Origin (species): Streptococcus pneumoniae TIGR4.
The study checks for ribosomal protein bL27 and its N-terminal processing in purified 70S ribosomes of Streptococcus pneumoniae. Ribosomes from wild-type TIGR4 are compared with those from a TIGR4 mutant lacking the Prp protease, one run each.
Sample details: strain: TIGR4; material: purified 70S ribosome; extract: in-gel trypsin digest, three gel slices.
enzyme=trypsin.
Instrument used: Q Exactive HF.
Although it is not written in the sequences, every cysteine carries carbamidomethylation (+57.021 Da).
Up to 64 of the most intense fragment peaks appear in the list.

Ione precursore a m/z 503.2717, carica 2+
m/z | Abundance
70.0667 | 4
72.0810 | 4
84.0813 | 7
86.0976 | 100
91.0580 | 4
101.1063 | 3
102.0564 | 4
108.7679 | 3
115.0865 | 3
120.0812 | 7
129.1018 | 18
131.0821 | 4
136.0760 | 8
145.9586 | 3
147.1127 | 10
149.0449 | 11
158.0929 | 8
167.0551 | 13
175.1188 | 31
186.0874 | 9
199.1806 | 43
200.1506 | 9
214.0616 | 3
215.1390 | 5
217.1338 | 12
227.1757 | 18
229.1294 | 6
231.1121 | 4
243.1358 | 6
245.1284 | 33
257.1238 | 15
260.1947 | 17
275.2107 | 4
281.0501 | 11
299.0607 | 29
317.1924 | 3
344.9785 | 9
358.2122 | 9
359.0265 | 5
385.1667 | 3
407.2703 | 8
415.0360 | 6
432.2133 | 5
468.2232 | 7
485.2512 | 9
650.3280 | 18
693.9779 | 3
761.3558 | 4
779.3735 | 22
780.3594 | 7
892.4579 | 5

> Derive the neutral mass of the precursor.
It comes to 1004.529 Da, via (m/z − 1.00728) × 2.

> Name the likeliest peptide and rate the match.
#1 ILEFAQER - 0.98

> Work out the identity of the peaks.
86.10 L/I immonium
102.06 E immonium
120.08 F immonium
158.09 y1-NH3
175.12 y1
199.18 a2
215.14 int(LE-CO)
227.18 b2
243.14 int(LE)
432.21 y3
485.25 y4-H2O
650.33 y5
761.36 y6-H2O
779.37 y6
892.46 y7